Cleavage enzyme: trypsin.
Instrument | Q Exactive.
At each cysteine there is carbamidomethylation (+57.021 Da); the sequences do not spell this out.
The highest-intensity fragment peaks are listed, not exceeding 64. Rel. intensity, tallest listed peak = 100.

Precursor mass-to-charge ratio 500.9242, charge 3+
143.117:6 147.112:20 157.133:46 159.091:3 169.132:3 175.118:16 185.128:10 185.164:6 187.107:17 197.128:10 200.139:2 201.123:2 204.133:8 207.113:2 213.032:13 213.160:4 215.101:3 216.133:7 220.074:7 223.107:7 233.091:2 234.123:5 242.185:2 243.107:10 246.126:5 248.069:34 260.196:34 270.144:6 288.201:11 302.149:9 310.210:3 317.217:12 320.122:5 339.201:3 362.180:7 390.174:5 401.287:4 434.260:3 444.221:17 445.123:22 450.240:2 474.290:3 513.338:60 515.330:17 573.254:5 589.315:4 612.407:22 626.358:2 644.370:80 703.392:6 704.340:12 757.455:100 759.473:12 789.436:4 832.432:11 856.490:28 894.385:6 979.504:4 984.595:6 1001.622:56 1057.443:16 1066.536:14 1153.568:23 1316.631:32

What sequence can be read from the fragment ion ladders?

The precursor at m/z 500.9242 with charge 3+ has a neutral mass of 1499.751 Da.

y series read C-terminus first; origin at water plus a proton (19.018):
y1 147.112: +128.094 = K
y2 260.196: +113.084 = L/I
y4 474.290: +214.094 = a gap that fits D + V (order open)
y5 589.315: +115.025 = D
y6 704.340: +115.025 = D
y7 832.432: +128.092 = K
y8 979.504: +147.072 = F
y9 1066.536: +87.032 = S
y10 1153.568: +87.032 = S
y11 1316.631: +163.063 = Y
How far from the last y ion to MH+? 184.13 = a gap that fits A + L/I (order open)

The steps fix [184.13]YSSFKDD[214.094]LK, where a mass stands for residues that they leave open. Any L could be I.

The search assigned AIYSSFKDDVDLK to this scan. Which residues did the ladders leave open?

- AI: calculated 184.121, observed 184.13
- VD: calculated 214.095, observed 214.094
The peptide's calculated mass is 1499.751 Da.

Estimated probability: 99%
Peak labels: a(2) 157.133; y(2) 260.196; y(11) 1316.631; y(10) 1153.568; y(1) 147.112; y(9) 1066.536; y(6) 704.340; y(7) 832.432; b(2) 185.128; y(8) 979.504; y(5) 589.315; y(4) 474.290; y(2)-H2O 242.185